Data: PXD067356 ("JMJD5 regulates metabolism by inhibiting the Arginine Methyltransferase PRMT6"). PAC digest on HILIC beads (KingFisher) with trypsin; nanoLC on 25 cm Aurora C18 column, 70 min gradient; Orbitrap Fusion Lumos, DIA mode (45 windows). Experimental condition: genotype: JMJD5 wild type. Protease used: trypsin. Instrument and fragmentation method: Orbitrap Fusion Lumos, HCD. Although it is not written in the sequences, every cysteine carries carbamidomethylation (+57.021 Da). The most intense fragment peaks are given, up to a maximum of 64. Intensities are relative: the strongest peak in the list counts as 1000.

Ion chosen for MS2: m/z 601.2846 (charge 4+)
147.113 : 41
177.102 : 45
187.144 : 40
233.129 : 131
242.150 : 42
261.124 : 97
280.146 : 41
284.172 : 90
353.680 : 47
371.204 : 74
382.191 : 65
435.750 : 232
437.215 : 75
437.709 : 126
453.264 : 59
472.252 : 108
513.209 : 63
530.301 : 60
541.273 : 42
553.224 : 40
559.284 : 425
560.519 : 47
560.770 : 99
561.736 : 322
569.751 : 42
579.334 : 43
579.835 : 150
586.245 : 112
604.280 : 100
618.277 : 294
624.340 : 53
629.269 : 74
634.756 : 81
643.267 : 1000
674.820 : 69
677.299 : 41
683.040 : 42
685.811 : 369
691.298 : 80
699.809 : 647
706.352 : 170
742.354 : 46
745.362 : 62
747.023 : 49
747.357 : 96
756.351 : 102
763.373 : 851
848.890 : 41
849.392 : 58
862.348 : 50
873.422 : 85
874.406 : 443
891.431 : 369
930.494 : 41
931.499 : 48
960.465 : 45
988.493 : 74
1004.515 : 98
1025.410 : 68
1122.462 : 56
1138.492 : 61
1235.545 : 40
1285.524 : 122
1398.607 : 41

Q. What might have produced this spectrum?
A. YPYSCRSQENILQGFSTSHK, probability 0.99

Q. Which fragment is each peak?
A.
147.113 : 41 y1
177.102 : 45 y3-H2O++
187.144 : 40 ?
233.129 : 131 a2
242.150 : 42 internal LQ
261.124 : 97 b2
280.146 : 41 y5++
284.172 : 90 y2
353.680 : 47 y6++
371.204 : 74 y3
382.191 : 65 y7++
435.750 : 232 ?
437.215 : 75 y8-H2O++
437.709 : 126 y8-NH3++
453.264 : 59 ?
472.252 : 108 y4
513.209 : 63 b8-NH3++
530.301 : 60 ?
541.273 : 42 y5-H2O
553.224 : 40 ?
559.284 : 425 y5
560.519 : 47 y19++++
560.770 : 99 y19++++ isotope
561.736 : 322 ?
569.751 : 42 ?
579.334 : 43 ?
579.835 : 150 ?
586.245 : 112 b9++
604.280 : 100 ?
618.277 : 294 ?
624.340 : 53 ?
629.269 : 74 ?
634.756 : 81 b10-NH3++
643.267 : 1000 b10++
674.820 : 69 ?
677.299 : 41 ?
683.040 : 42 ?
685.811 : 369 ?
691.298 : 80 b11-NH3++
699.809 : 647 b11++
706.352 : 170 y6
742.354 : 46 ?
745.362 : 62 y7-H2O
747.023 : 49 y19+++
747.357 : 96 y19+++ isotope
756.351 : 102 b12++
763.373 : 851 y7
848.890 : 41 b14++
849.392 : 58 b14++ isotope
862.348 : 50 ?
873.422 : 85 y8-H2O
874.406 : 443 y8-NH3
891.431 : 369 y8
930.494 : 41 ?
931.499 : 48 ?
960.465 : 45 ?
988.493 : 74 ?
1004.515 : 98 y9
1025.410 : 68 b8-NH3
1122.462 : 56 ?
1138.492 : 61 ?
1235.545 : 40 ?
1285.524 : 122 b10
1398.607 : 41 b11